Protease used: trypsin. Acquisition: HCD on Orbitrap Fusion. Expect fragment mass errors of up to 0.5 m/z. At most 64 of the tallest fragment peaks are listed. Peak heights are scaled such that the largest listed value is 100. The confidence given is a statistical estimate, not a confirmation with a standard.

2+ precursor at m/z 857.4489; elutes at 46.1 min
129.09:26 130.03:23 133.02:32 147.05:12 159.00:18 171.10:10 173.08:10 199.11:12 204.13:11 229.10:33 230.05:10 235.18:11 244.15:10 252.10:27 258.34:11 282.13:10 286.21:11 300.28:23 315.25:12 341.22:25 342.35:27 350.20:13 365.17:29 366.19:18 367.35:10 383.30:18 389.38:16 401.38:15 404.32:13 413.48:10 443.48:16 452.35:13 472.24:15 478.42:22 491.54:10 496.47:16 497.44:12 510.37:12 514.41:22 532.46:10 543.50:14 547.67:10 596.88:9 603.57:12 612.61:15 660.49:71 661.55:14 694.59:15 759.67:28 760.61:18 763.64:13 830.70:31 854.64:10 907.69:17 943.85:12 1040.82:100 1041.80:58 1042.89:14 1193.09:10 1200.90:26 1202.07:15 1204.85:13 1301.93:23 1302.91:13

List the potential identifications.
IDLATC(cam)PLAVGAQQEK
Conf.: very high, 99%

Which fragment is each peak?
b2 229.10; y2-H2O 258.34; b3 342.35; y3 404.32; b4 413.48; b5-H2O 496.47; b5 or y4-H2O 514.41; y4 532.46; y5 603.57; y6 660.49; y6 M+1 661.55; y7 759.67; y8 830.70; y9 943.85; y10 1040.82; y10 M+1 1041.80; y11 1200.90; y11 M+1 1202.07; y12 1301.93; y12 M+1 1302.91

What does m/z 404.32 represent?
mz=404.32; ion=y3; description=the last 3 residues (QEK), charge 1+

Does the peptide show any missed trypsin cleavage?
No site was missed.

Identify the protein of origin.
Cystatin E/M (CST6, A0A4X1UDP8), residues 108 to 123; it is shared, with other genes numbering 1.